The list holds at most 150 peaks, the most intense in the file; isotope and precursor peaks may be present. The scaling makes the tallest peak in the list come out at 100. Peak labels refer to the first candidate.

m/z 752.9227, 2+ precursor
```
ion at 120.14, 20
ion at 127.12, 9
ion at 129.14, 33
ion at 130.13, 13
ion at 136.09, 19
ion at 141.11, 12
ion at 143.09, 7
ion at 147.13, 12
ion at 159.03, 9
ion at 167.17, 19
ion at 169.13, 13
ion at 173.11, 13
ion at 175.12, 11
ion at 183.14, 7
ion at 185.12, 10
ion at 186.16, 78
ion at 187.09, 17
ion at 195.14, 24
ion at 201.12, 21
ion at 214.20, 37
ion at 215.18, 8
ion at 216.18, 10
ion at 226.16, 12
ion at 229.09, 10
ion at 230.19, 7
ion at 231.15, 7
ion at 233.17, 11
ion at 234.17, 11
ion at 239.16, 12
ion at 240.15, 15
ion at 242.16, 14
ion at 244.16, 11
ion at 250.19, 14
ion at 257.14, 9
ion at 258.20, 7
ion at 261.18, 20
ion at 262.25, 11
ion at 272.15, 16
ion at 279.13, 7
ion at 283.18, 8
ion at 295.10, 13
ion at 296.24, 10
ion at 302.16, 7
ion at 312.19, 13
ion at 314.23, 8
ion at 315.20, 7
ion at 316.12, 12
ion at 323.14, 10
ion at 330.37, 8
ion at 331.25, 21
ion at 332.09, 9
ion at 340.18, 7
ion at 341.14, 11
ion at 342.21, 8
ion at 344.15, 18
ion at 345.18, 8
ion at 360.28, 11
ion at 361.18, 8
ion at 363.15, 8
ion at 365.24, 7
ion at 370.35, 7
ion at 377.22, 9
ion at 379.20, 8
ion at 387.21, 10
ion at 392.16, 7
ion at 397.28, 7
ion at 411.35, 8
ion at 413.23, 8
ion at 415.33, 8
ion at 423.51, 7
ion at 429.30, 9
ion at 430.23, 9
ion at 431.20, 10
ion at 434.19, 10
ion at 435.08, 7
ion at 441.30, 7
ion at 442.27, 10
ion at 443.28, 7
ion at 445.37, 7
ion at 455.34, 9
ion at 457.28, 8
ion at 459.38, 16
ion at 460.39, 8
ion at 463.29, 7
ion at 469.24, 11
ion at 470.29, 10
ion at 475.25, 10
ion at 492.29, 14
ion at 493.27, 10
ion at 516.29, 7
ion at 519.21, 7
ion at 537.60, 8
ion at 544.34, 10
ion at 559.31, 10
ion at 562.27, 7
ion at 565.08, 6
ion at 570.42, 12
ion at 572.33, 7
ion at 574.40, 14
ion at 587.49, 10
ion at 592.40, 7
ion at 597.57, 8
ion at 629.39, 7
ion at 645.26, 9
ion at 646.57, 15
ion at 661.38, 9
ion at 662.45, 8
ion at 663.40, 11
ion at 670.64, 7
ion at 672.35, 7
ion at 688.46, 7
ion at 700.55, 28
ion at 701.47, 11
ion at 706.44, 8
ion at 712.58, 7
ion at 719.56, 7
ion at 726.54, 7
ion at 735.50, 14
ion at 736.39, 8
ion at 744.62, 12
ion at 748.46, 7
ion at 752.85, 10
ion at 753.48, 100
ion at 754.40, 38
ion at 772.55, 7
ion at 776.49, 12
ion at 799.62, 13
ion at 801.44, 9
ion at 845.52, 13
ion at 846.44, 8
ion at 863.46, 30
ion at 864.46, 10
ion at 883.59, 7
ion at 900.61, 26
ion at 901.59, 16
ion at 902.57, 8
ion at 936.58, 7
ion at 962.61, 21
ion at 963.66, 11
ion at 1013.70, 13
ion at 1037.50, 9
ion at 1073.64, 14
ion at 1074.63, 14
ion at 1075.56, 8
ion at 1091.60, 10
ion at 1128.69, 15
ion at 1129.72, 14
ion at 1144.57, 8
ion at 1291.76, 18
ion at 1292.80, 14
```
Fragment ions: 147.13 y1 +K, 234.17 y2 +S, 331.25 y3 +P, 459.38 y4 +K, 587.49 y5 +Q, 700.55 y6 +I, 799.62 y7 +V, 900.61 y8 +T, 1013.70 y9 +I, 1128.69 y10 +D, 1291.76 y11 +Y, 214.20 b2 +NV, 377.22 b3 +Y, 492.29 b4 +D, 706.44 b6 +IT, 129.14 y1-H2O, 216.18 y2-H2O, 314.23 y3-NH3, 441.30 y4-H2O, 570.42 y5-NH3, 883.59 y8-NH3, 360.28 b3-NH3, 475.25 b4-NH3, 186.16 a2, 136.09 imm Y, 701.47 y6 isotope, 901.59 y8 isotope, 1292.80 y11 isotope
First choice: NVYDITVIQKPSK [99%]
Formula: C68H113N17O21 | Mass error: +0.8 ppm | Protein's organism: Exaiptasia diaphana | Observed mass: 1503.831 Da | Order not shown by the fragments: N1-V2

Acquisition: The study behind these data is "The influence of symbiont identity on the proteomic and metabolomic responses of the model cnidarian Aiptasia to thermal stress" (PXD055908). Species: Exaiptasia diaphana. Experimental condition: material: host tissue fraction (symbionts removed). Enzyme used for proteolysis: trypsin. The fragmentation method was HCD, and the measurements were made on Orbitrap Fusion Lumos. Low-resolution MS/MS; allow 0.5 m/z on fragment masses.